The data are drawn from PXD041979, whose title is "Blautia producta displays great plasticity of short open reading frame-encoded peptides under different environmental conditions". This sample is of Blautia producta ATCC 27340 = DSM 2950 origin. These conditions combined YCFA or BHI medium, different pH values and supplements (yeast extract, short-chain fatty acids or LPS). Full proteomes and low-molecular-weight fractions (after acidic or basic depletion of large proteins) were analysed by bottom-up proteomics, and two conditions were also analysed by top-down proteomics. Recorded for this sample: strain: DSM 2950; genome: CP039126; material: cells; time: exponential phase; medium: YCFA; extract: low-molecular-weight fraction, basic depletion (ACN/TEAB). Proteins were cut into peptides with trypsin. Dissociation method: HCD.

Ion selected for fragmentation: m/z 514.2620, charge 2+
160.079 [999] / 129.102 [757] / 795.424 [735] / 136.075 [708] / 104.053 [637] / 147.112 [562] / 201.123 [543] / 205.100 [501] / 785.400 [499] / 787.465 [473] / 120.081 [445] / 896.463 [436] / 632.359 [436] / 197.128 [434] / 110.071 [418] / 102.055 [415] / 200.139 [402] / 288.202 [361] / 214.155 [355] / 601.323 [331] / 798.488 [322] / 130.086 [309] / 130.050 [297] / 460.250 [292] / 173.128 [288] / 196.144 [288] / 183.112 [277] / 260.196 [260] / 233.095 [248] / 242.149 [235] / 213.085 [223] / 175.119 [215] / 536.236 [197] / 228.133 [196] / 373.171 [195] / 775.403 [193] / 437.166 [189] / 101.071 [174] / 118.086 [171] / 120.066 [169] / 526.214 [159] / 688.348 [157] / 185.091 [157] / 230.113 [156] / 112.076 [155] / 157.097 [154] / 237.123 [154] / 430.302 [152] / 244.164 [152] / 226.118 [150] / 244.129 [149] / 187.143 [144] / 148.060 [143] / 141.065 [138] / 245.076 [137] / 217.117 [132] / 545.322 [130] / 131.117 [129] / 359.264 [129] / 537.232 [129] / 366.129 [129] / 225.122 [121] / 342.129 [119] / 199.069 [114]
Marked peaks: 147.112 -> y1, 260.196 -> y2, 359.264 -> y3, 430.302 -> y4, 545.322 -> y5, 632.359 -> y6, 795.424 -> y7, 896.463 -> y8, 233.095 -> b2, 129.102 -> y1-H2O, 130.086 -> y1-NH3, 205.100 -> a2, 366.129 -> internal-YSD, 373.171 -> internal-SDAV, 437.166 -> internal-YSDA, 104.053 -> immonium M, 136.075 -> immonium Y
Best match: MTYSDAVIK
Chance of being right: 99%
Lower-ranked matches: none found
PTMs: none | Calculated mass: 1026.5056 Da | Explained intensity: 35% | Bonds covered: 8 of 8 | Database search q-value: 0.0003 | Precursor neutral mass: 1026.509 Da